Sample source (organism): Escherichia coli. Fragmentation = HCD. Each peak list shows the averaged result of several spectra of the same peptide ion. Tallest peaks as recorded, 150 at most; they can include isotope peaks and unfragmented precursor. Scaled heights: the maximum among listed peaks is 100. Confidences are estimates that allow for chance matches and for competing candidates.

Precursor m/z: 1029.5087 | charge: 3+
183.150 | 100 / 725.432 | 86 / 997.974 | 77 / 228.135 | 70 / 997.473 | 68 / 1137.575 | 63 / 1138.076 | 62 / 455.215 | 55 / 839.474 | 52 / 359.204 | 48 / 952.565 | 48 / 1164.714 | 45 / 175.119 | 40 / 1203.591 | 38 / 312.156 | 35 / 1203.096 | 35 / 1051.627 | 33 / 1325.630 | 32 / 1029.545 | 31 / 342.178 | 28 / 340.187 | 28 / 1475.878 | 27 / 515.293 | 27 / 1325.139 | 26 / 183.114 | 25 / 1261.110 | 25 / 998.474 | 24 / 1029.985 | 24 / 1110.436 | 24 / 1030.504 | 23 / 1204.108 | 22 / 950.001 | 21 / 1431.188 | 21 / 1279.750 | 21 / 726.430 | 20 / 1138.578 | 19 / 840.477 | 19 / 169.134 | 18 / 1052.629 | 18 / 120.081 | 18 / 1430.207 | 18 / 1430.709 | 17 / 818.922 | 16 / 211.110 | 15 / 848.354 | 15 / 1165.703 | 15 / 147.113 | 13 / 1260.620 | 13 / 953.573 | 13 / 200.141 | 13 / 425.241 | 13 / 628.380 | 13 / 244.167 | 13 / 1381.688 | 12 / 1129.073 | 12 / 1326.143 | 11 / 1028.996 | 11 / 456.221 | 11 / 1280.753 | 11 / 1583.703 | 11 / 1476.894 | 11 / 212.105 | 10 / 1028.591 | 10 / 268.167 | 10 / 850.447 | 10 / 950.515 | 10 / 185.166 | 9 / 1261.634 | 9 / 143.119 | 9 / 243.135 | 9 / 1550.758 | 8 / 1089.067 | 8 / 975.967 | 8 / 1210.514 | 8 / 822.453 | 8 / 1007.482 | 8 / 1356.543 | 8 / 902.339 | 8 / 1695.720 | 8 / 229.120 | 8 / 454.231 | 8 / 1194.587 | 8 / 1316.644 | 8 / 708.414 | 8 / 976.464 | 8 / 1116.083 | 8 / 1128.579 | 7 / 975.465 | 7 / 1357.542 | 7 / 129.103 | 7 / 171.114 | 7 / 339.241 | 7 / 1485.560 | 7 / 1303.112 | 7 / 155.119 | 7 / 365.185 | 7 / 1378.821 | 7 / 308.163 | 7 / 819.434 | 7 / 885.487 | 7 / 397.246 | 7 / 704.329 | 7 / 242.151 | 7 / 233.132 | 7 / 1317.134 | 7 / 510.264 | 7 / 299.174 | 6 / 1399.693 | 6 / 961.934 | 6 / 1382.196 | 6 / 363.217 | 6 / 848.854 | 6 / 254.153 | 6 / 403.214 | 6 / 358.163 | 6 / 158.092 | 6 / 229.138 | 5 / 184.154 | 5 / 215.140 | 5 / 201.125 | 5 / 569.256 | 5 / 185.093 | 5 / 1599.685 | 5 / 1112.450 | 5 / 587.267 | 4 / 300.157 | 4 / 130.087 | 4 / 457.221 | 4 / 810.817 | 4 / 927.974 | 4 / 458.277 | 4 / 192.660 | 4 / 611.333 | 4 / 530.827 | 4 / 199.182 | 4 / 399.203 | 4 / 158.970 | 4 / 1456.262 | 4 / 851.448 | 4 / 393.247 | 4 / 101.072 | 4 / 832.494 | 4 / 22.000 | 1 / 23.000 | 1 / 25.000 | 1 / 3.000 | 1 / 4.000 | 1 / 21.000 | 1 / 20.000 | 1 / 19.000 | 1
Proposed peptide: INPIEDMPYDENGTPVDIVLNPLGVPSR plus a sodium ion in place of a proton (+21.982 Da), site not determined
Match probability: 99%
Annotation:
- y1, 175.119
- y3, 359.204
- y4, 458.277
- y5, 515.293
- y6, 628.380
- y7, 725.432
- y7(2+), 363.217
- y8, 839.474
- y9, 952.565
- y10, 1051.627
- y11, 1164.714
- y12, 1279.750
- y13, 1378.821
- y14, 1475.878
- y18(2+), 950.001
- y20(2+), 1089.067
- y21(2+), 1137.575
- y22(2+), 1203.096
- y23(2+), 1260.620
- y24(2+), 1325.139
- y25(2+), 1381.688
- y26(2+), 1430.207
- b2, 228.135
- y1-NH3, 158.092
- y3-NH3, 342.178
- y7-NH3, 708.414
- y8-NH3, 822.453
- y21-H2O(2+), 1128.579
- y21-NH3(2+), 1129.073
- y22-NH3(2+), 1194.587
- y24-NH3(2+), 1316.644
- b2-NH3, 211.110
- b3-NH3, 308.163
- a2, 200.141
- internal-LG-CO, 143.119
- internal-LG, 171.114
- internal-PS, 185.093
- internal-DI-CO, 201.125
- internal-NP, 212.105
- internal-IE-CO, 215.140
- internal-DI, 229.120
- internal-IE, 243.135
- internal-GVP, 254.153
- internal-PLG, 268.167
- internal-PVD, 312.156
- internal-PIE, 340.187
- internal-IED, 358.163
- internal-PVDI, 425.241
- internal-NPIE, 454.231
- internal-PIED, 455.215
- b2 13C, 229.138
- internal-PIED 13C, 456.221
- internal-PIED 13C2, 457.221
- y7 13C, 726.430
- y8 13C, 840.477
- y18(2+) 13C, 950.515
- y9 13C, 953.573
- y10 13C, 1052.629
- y21(2+) 13C, 1138.076
- y21(2+) 13C2, 1138.578
- y11 13C, 1165.703
- y22(2+) 13C, 1203.591
- y22(2+) 13C2, 1204.108
- y23(2+) 13C, 1261.110
- y12 13C, 1280.753
- y24-NH3(2+) 13C, 1317.134
- y24(2+) 13C, 1325.630
- y24(2+) 13C2, 1326.143
- y25(2+) 13C, 1382.196
- y26(2+) 13C, 1430.709
- y26(2+) 13C2, 1431.188
- y14 13C, 1476.894